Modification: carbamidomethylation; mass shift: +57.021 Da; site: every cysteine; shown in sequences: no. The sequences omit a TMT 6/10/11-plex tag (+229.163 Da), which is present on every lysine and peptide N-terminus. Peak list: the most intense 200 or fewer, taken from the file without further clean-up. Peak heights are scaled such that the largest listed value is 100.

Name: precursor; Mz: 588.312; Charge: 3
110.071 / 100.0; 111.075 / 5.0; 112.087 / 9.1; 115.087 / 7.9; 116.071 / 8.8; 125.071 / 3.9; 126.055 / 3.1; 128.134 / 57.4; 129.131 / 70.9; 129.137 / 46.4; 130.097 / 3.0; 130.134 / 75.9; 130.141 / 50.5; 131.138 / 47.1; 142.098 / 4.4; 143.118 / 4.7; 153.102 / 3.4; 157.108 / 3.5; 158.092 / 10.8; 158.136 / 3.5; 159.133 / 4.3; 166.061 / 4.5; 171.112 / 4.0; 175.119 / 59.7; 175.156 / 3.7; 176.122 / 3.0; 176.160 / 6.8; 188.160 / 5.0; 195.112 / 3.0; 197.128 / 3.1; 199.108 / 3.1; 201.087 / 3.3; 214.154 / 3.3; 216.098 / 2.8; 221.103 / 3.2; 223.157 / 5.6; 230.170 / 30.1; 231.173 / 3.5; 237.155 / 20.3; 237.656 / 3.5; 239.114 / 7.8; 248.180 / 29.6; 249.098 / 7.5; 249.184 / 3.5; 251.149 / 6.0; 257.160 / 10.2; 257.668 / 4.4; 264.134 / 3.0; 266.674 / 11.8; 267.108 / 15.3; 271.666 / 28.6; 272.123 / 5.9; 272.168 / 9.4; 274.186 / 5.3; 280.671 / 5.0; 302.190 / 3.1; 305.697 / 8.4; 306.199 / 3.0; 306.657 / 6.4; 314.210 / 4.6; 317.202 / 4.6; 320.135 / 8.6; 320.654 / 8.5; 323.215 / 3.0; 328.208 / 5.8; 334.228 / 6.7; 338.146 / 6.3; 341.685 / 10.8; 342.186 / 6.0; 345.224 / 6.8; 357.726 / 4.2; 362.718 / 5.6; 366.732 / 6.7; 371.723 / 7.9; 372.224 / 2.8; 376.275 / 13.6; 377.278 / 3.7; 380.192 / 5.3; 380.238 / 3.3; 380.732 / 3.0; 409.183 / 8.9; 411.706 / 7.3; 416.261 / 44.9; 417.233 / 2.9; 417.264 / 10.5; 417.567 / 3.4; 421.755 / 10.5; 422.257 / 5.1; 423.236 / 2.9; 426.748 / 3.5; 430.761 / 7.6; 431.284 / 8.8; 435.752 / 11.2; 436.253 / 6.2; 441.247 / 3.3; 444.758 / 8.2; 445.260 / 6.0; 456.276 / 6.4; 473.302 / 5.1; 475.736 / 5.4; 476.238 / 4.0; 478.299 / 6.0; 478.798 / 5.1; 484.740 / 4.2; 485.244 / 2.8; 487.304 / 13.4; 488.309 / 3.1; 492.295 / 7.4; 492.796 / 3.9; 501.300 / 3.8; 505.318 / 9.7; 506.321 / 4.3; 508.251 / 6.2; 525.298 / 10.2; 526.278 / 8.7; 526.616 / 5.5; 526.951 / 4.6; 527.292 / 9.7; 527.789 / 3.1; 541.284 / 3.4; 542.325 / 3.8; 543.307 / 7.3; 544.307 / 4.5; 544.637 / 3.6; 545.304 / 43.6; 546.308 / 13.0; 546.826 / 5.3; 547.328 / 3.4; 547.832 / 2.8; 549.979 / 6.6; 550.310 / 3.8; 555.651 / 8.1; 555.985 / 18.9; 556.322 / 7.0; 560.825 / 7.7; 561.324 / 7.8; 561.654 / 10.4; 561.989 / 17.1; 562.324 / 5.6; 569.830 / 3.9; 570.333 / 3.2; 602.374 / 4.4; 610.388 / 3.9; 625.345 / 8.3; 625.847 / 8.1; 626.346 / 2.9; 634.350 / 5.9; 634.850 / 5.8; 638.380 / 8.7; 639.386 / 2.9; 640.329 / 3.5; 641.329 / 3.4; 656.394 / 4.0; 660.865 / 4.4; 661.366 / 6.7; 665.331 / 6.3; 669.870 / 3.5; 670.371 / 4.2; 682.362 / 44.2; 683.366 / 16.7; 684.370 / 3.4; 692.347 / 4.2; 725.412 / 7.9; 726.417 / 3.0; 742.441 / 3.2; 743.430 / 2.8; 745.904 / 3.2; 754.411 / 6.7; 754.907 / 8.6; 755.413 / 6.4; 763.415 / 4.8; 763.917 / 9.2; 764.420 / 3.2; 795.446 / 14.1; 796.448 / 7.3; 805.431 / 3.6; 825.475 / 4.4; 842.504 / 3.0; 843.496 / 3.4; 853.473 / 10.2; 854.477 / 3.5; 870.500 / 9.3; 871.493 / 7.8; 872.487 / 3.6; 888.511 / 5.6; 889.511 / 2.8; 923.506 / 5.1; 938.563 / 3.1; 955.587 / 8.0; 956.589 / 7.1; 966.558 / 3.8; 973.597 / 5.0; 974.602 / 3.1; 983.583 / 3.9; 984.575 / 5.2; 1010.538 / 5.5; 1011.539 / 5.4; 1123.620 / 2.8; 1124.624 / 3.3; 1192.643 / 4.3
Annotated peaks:
175.119	y1 +R
274.186	y2 +V
345.224	y3 +A
416.261	y4 +A
545.304	y5 +E
682.362	y6 +H
341.685	y6^2+
795.446	y7 +I
923.506	y8 +Q
1010.538	y9 +S
1123.620	y10 +L
317.202	b1 +S
473.302	b2 +R
237.155	b2^2+
320.654	b3^2+ +S[Phospho]
484.740	b6^2+ +LSQ
541.284	b7^2+ +I
157.108	y1-H2O
158.092	y1-NH3
257.160	y2-NH3
527.292	y5-H2O
665.331	y6-NH3
1192.643	y11-H3PO4
456.276	b2-NH3
542.325	b3-H3PO4
271.666	b3-H3PO4^2+
328.208	b4-H3PO4^2+
742.441	b5-H3PO4
371.723	b5-H3PO4^2+
411.706	b5-H2O^2+
870.500	b6-H3PO4
435.752	b6-H3PO4^2+
475.736	b6-H2O^2+
983.583	b7-H3PO4
492.295	b7-H3PO4^2+
560.825	b8-H3PO4^2+
625.345	b9-H3PO4^2+
660.865	b10-H3PO4^2+
555.651	prec-H3PO4^3+
143.118	internal AV-CO
171.112	internal AV
201.087	internal EA
216.098	internal SQ
223.157	internal IH-CO
239.114	internal HE-CO
249.098	internal HE-H2O
251.149	internal IH
267.108	internal HE
272.123	internal EAA
320.135	internal HEA-H2O
338.146	internal HEA
380.192	internal IHE
409.183	internal HEAA
508.251	internal QIHE
110.071	Imm-H
112.087	Imm-R-NH3
230.170	tag ion
128.134	reporter
129.131	reporter
129.137	reporter
130.134	reporter
130.141	reporter
131.138	reporter
111.075	Imm-H M+1
176.122	y1 M+1
231.173	tag ion M+1
237.656	b2^2+ M+1
272.168	b3-H3PO4^2+ M+1
342.186	y6^2+ M+1
372.224	b5-H3PO4^2+ M+1
417.264	y4 M+1
436.253	b6-H3PO4^2+ M+1
476.238	b6-H2O^2+ M+1
485.244	b6^2+ M+1
492.796	b7-H3PO4^2+ M+1
546.308	y5 M+1
561.324	b8-H3PO4^2+ M+1
625.847	b9-H3PO4^2+ M+1
626.346	b9-H3PO4^2+ M+2
661.366	b10-H3PO4^2+ M+1
683.366	y6 M+1
684.370	y6 M+2
796.448	y7 M+1
1011.539	y9 M+1
1124.624	y10 M+1
Sequences that fit:
1. SRS[Phospho]LSQIHEAAVR (firm)
Modifications: phosphorylation on S3
Elemental formula: C68[13C]4H125N23[15N]O25P
Calculated mass: 1761.9090 Da
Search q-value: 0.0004
Measured neutral mass: 1761.914 Da
Residues whose order the peaks leave open: none

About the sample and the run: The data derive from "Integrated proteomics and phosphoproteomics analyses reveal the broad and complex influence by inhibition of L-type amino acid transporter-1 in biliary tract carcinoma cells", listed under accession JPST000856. Sample organism: Homo sapiens. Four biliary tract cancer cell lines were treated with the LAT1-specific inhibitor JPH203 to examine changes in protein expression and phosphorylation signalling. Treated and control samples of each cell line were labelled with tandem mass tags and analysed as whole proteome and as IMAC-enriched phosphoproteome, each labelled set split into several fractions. Cells treated with JPH203 for 1 day; proteins digested, TMT-labelled, phosphopeptides enriched by immobilized metal affinity chromatography (IMAC) or whole proteome analysed; fractionated; LC-MS/MS on Q Exactive with MS2-based TMT quantitation. Recorded for this sample: strain: KKU-213; material: biliary tract cancer cells; extract: IMAC phosphopeptide enrichment. Proteolysis was carried out with trypsin. The instrument in this experiment was Q Exactive.